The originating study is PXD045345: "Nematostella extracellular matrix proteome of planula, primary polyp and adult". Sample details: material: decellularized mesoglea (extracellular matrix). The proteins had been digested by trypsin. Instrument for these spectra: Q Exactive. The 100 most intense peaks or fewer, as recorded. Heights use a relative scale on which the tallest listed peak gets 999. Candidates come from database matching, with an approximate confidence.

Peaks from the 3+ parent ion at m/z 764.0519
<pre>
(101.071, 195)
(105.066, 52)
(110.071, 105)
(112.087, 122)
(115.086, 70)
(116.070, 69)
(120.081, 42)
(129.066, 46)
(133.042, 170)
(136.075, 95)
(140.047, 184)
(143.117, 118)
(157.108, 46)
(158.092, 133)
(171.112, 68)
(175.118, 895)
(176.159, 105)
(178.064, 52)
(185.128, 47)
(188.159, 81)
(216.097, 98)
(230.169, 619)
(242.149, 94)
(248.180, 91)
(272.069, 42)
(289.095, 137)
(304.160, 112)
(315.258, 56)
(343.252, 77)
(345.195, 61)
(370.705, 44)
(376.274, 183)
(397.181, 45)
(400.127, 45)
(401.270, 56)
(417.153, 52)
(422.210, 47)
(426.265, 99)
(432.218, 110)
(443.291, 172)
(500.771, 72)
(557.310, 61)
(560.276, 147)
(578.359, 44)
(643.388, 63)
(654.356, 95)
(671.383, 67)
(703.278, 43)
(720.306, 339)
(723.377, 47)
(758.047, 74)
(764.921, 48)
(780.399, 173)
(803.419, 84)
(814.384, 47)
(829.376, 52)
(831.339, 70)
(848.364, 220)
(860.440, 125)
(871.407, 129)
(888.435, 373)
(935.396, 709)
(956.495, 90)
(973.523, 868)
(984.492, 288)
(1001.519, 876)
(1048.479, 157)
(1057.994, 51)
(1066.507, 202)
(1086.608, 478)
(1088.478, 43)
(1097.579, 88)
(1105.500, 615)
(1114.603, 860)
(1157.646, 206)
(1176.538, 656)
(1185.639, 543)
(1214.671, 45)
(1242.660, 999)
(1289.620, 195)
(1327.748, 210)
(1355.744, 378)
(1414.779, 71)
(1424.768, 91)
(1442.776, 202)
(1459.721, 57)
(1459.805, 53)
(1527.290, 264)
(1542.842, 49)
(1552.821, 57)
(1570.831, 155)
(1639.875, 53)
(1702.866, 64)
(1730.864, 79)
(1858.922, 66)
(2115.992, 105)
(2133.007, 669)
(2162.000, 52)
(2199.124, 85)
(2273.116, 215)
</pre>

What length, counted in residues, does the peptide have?
Its length is 18 residues.

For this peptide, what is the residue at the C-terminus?
It is arginine (R).

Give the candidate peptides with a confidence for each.
[+229.1629]-GRPMC[+57.0215]GLLAGLSQC[+57.0215]QQER
Match confidence: confident
Next best: none close

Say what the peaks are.
101.071 imm(Q), 112.087 imm(R-17), 129.066 AG internal, 133.042 imm(C(cam)), 143.117 GL-28 internal, 157.108 y1-18, 158.092 y1-17, 171.112 GL internal, 175.118 y1, 185.128 LA internal, 216.097 SQ internal, 230.169 whole tag, 242.149 LAG internal, 289.095 QC[+57.0215] internal, 304.160 y2, 417.153 QC[+57.0215]Q internal, 426.265 b2-17, 432.218 y3, 443.291 b2, 560.276 y4, 643.388 a4, 654.356 b4-17, 671.383 b4, 703.278 y5-17, 720.306 y5, 758.047 precursor-18^3, 814.384 b5-17, 831.339 y6-17, 848.364 y6, 860.440 a6, 871.407 b6-17, 888.435 b6, 935.396 y7, 973.523 a7, 984.492 b7-17, 1001.519 b7, 1048.479 y8, 1086.608 a8, 1088.478 y9-17, 1097.579 b8-17, 1105.500 y9, 1114.603 b8, 1157.646 a9, 1176.538 y10, 1185.639 b9, 1214.671 a10, 1242.660 b10, 1289.620 y11, 1327.748 a11, 1355.744 b11, 1414.779 a12, 1424.768 b12-18, 1442.776 b12, 1459.721 y13, 1542.842 a13, 1552.821 b13-18, 1570.831 b13, 1702.866 a14, 1730.864 b14, 1858.922 b15

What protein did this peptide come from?
Thyroglobulin type-1 domain-containing protein (NEMVEDRAFT_v1g1387, A7S7C4), residues 116 to 133.

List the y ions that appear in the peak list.
y1, y2, y3, y4, y5, y6, y7, y8, y9, y10, y11 and y13.